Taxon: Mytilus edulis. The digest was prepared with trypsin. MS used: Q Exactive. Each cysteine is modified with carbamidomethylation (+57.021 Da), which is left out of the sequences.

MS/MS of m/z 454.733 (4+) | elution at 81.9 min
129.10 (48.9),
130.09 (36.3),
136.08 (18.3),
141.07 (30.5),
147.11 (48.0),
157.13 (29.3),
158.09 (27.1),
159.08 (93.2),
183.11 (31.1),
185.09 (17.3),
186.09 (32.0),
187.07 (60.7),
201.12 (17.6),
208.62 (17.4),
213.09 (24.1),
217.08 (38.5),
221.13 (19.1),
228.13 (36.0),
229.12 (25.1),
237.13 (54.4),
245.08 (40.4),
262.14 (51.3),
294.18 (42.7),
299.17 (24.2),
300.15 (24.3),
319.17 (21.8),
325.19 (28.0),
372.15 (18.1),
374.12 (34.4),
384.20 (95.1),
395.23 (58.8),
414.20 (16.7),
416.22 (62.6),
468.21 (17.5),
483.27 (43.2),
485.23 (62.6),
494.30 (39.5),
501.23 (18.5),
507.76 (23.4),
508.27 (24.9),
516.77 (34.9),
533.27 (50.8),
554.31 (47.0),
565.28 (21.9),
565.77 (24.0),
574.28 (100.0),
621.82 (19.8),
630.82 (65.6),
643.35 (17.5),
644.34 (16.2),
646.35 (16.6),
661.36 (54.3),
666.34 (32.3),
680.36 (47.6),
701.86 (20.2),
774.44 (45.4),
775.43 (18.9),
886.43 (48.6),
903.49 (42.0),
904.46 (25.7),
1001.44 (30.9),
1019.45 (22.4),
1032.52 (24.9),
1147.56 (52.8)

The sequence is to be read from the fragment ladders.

The precursor m/z of 454.733 at charge 4+ translates to a neutral mass of 1814.903 Da.

Start at 19.018 (water plus a proton) and follow the y series from the C-terminus:
y1 147.11: +128.09 = K
y2 262.14: +115.03 = D
y4 533.27: +271.13 = perhaps D + R (order unknown)
y5 661.36: +128.09 = K
y6 774.44: +113.08 = L/I
y7 903.49: +129.05 = E
y8 1032.52: +129.03 = E
y9 1147.56: +115.04 = D
From the end of the y ladder to the whole peptide (MH+): 668.35 = a gap, not read here

b ions, from the N-terminus, starting at a proton (1.007):
b? 187.07: +186.06 = perhaps W, or A + D, or E + G (order unknown)
b? 300.15: +113.08 = L/I
b? 414.20: +114.05 = N
b? 485.23: +71.03 = A

b 485.23 plus y 1147.56 differs from the neutral mass plus two protons by 184.13 = perhaps A + L/I (order unknown)

These steps get as far as {186.06}LNA{184.13}DEELK{271.13}DK, leaving the gaps open. Leu and Ile weigh the same, so both are written L.

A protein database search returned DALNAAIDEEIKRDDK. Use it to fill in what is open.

Gap 186.06 -> DA (186.064)
Gap 184.13 -> AI (184.121)
Gap 271.13 -> RD (271.128)
Whole peptide: calculated 1814.901 Da, measured 1814.903.

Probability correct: 0.99
Assignments:
574.28	y_9^2
159.08	a_2
630.82	y_10^2
485.23	b_5
187.07	b_2
661.36	y_5
1147.56	y_9
262.14	y_2
533.27	y_4
129.10	y_1-H2O
147.11	y_1
774.44	y_6
903.49	y_7
245.08	int. DE
217.08	int. DE-CO
130.09	y_1-NH3
228.13	int. LN
516.77	y_8^2
374.12	int. DEE
666.34	y_11^2
186.09	int. NA
158.09	int. NA-CO
229.12	int. ID
1032.52	y_8
508.27	y_8-H2O^2 iso1
300.15	b_3
299.17	int. ALN
565.77	y_9-NH3^2
507.76	y_8-H2O^2
565.28	y_9-H2O^2
701.86	y_12^2
621.82	y_10-H2O^2
221.13	y_5^3
201.12	int. ID-CO
468.21	b_5-NH3
643.35	y_5-H2O
414.20	b_4
644.34	y_5-NH3
Apparently also in the isolation window: VHFVAEGEVTFK (3+), giving b_2 237.13, y_2 294.18, b_3 384.20, y_3 395.23, b_4 483.27, y_4 494.30, b_5 554.31, y_6 680.36